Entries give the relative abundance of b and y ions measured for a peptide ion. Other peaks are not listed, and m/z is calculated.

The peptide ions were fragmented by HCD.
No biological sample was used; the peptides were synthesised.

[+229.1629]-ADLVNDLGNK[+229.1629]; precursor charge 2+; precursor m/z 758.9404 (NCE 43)
	301.2073[18] "b_1"
	376.2757[16] "y_1"
	416.2343[100] "b_2"
	490.3187[6] "y_2"
	529.3184[26] "b_3"
	547.3401[12] "y_3"
	628.3867[10] "b_4"
	660.4242[12] "y_4"
	742.4297[4] "b_5"
	775.4511[3] "y_5"
	857.4566[15] "b_6"
	889.4941[4] "y_6"
	970.5406[2] "b_7"
	988.5625[1] "y_7"
	1027.5621[1] "b_8"
	1101.6465[1] "y_8"

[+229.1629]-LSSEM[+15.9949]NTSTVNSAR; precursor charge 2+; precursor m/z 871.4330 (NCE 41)
	175.1190[93] "y_1"
	246.1561[22] "y_2"
	333.1881[21] "y_3"
	343.2543[100] "b_1"
	430.2863[51] "b_2"
	447.2310[18] "y_4"
	517.3184[39] "b_3"
	546.2994[26] "y_5"
	646.3609[79] "b_4"
	647.3471[30] "y_6"
	734.3792[46] "y_7"
	793.3963[12] "b_5"
	835.4268[21] "y_8"
	907.4393[5] "b_6"
	949.4697[36] "y_9"
	1008.4869[2] "b_7"
	1095.5189[2] "b_8"

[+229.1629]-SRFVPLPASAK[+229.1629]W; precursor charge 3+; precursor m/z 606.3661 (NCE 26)
	205.0972[12] "y_1"
	360.2237[8] "b_4++"
	408.7501[14] "b_5++"
	444.7607[78] "y_6++"
	465.2921[100] "b_6++"
	513.8185[21] "b_7++"
	549.3371[41] "b_8++"
	549.8291[20] "y_8++"
	562.3550[20] "y_2"
	592.8531[19] "b_9++"
	628.3716[22] "b_10++"
	633.3922[17] "y_3"
	719.4402[12] "b_4"
	720.4242[54] "y_4"
	791.4613[32] "y_5"
	807.0006[10] "b_11++"
	888.5141[98] "y_6"
	929.5770[76] "b_6"
	1001.5981[6] "y_7"
	1098.6509[8] "y_8"

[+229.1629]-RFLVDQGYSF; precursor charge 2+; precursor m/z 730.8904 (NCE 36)
	166.0863[19] "y_1"
	253.1183[19] "y_2"
	386.2713[6] "b_1"
	416.1816[1] "y_3"
	430.7632[100] "b_5++"
	494.7925[18] "b_6++"
	523.3032[35] "b_7++"
	533.3397[2] "b_2"
	604.8349[16] "b_8++"
	646.4238[5] "b_3"
	648.3509[8] "b_9++"
	745.4922[8] "b_4"
	860.5192[36] "b_5"
	988.5778[6] "b_6"
	1045.5992[27] "b_7"
	1208.6625[5] "b_8"
	1295.6946[1] "b_9"

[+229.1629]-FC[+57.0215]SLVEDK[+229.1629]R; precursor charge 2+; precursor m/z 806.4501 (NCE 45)
	175.1190[47] "y_1"
	377.2386[28] "b_1"
	532.3768[100] "y_2"
	537.2693[25] "b_2"
	624.3013[37] "b_3"
	647.4038[9] "y_3"
	719.3942[7] "b_8++"
	737.3854[25] "b_4"
	776.4464[5] "y_4"
	836.4538[11] "b_5"
	875.5148[4] "y_5"
	965.4964[6] "b_6"
	1075.6309[4] "y_7"
	1080.5233[15] "b_7"
	1235.6615[5] "y_8"

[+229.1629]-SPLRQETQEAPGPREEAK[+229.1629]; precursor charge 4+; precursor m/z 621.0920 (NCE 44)
	317.2022[89] "b_1"
	342.2237[26] "b_4++"
	371.5469[2] "y_8+++"
	376.2757[40] "y_1"
	406.2530[4] "b_5++"
	414.2550[5] "b_2"
	447.3128[59] "y_2"
	470.7743[19] "b_6++"
	479.7796[11] "y_6++"
	508.2903[9] "y_7++"
	521.2982[17] "b_7++"
	527.3391[53] "b_3"
	556.8167[47] "y_8++"
	576.3555[34] "y_3"
	585.3275[39] "b_8++"
	592.3353[61] "y_9++"
	592.9900[5] "b_14+++"
	649.8488[100] "b_9++"
	656.8566[21] "y_10++"
	679.0184[6] "b_16+++"
	683.4402[9] "b_4"
	685.3673[50] "b_10++"
	705.3980[37] "y_4"
	720.8859[19] "y_11++"
	722.3886[11] "y_17+++"
	733.8937[6] "b_11++"
	762.4044[25] "b_12++"
	771.4097[26] "y_12++"
	810.9308[3] "b_13++"
	835.9310[12] "y_13++"
	899.9603[12] "y_14++"
	1053.5425[10] "b_17++"
	1169.6476[5] "b_8"
	1298.6902[11] "b_9"
	1312.7058[3] "y_10"
	1369.7273[12] "b_10"

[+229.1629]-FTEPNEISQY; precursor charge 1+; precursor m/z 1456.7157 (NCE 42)
	182.0812[2] "y_1"
	310.1397[1] "y_2"
	377.2386[100] "b_1"
	478.2863[70] "b_2"
	607.3289[74] "b_3"
	704.3817[9] "b_4"
	818.4246[25] "b_5"
	947.4672[14] "b_6"
	1060.5513[2] "b_7"